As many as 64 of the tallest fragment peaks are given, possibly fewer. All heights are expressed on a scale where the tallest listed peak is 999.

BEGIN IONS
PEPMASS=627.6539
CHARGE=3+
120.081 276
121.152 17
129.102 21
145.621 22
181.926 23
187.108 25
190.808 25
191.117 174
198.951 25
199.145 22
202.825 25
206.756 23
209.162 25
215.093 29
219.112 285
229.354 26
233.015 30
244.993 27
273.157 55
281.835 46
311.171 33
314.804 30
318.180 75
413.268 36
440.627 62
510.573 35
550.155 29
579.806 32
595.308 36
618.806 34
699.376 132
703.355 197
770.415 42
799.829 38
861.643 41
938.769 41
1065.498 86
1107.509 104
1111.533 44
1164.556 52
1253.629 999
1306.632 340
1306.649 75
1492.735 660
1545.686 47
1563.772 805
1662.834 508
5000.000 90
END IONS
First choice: FAVASVAAVSADAGGGAPAAAK and a sodium ion in place of a proton (+21.982 Da), position not fixed by the fragments
ID confidence: 40%
Observed mass: 1879.940 Da
Fragment matches:
y9	699.376
y10	770.415
y13	1065.498
y14	1164.556
y16	1306.632
y17 2+	703.355
y18	1492.735
y19	1563.772
y20	1662.834
b2	219.112
b3	318.180
b12	1111.533
y1-H2O	129.102
a2	191.117
int SV	187.108
int APAA	311.171
Imm-F	120.081

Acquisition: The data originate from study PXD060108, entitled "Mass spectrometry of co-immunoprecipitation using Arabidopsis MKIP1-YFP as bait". Species of origin: Arabidopsis thaliana. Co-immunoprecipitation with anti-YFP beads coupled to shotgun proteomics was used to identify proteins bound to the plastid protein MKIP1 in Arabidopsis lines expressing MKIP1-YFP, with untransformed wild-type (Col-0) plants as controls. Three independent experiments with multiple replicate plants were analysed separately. Soluble leaf proteins immunoprecipitated with anti-YFP µMACS beads; TCA precipitation, microwave trypsin digestion, optional Phoenix cleanup; nanoAcquity C18 90-min gradient, Q Exactive DDA top12 HCD; MaxQuant. Digested with trypsin. Which instrument? Q Exactive. Note that fragments of known charge are reported as if singly charged.